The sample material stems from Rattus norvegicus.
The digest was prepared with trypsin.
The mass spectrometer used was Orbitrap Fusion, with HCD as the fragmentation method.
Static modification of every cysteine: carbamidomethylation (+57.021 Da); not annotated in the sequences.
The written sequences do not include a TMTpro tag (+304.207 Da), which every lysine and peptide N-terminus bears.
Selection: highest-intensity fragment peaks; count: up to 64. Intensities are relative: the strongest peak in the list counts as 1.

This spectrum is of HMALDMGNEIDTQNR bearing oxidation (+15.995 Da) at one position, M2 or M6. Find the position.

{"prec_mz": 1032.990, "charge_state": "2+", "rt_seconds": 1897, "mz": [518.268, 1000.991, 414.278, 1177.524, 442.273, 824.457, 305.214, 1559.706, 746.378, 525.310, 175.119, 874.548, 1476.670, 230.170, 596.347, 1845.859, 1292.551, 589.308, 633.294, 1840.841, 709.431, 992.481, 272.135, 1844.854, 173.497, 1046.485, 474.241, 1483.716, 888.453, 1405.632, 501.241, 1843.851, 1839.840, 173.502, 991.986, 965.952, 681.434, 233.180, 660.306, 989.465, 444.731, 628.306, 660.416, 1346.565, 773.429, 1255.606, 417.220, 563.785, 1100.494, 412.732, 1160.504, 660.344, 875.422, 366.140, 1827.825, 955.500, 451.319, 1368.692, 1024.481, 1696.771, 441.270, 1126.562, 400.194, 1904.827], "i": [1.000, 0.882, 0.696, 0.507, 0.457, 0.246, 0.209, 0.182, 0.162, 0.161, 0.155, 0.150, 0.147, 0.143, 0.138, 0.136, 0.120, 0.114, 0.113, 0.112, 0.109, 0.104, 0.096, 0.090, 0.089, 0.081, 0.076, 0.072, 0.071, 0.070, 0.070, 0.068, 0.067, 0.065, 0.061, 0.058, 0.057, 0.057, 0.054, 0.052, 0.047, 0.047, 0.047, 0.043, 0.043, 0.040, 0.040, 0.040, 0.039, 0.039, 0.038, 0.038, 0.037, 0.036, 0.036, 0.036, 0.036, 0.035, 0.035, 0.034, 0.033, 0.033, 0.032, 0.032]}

With the modification on M2 there is a fit to y10 at 1177.524, y11 at 1292.551 and y13 at 1476.670; with it on M6 there is not. The site is M2: HM[Oxidation]ALDMGNEIDTQNR.

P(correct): 0.99
Fragment assignments: 175.12 = y1; 272.14 = y2-NH3; 305.21 = cleaved tag; 400.19 = y3-NH3; 414.28 = a1; 417.22 = y3; 442.27 = b1; 501.24 = y4-NH3; 518.27 = y4; 525.31 = b2-CH4SO; 589.31 = b2; 596.35 = b3-CH4SO; 633.29 = y5; 660.31 = b9²⁺; 660.34 = b3; 709.43 = b4-CH4SO; 746.38 = y6; 773.43 = b4; 824.46 = b5-CH4SO; 875.42 = y7; 888.45 = b5; 955.50 = b6-CH4SO; 989.47 = y8; 1000.99 = precursor-CH4SO²⁺; 1024.48 = precursor-NH3²⁺; 1046.49 = y9; 1126.56 = b8-CH4SO; 1160.50 = y10-NH3; 1177.52 = y10; 1255.61 = b9-CH4SO; 1292.55 = y11; 1368.69 = b10-CH4SO; 1405.63 = y12; 1476.67 = y13; 1483.72 = b11-CH4SO; 1559.71 = y14-CH4SO